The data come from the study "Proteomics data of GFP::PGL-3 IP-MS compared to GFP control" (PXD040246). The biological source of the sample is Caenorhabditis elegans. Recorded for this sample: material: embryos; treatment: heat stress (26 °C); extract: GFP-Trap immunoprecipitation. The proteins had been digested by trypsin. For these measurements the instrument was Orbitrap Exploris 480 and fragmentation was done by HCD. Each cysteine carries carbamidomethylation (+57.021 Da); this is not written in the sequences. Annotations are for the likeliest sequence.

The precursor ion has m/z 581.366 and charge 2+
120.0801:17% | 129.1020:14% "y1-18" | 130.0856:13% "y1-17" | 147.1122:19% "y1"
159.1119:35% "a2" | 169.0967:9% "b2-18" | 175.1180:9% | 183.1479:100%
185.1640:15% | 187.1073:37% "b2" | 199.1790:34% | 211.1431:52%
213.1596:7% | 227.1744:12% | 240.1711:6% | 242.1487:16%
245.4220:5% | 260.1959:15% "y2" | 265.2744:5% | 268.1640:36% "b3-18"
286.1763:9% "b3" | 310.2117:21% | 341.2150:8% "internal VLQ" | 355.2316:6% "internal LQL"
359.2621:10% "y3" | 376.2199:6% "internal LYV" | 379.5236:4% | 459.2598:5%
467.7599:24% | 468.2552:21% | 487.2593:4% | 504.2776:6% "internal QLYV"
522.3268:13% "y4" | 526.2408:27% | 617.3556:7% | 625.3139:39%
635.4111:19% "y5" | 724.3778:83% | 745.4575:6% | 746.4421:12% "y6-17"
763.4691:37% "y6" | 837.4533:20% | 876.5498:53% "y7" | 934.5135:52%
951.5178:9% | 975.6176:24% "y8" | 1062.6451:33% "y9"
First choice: VSVLQLYVLK
Confidence: very strong, 99%
Chemical formula: C56H96N12O14 | Monoisotopic mass: 1160.7169 Da | Cleavages seen: 9 of 9 | From protein: DUF3402 domain-containing protein (farl-11, A0A1D3PCL0) | Protein positions: 818-827 | Species: Caenorhabditis elegans | Precursor neutral mass: 1160.717 Da | Order not shown by the fragments: none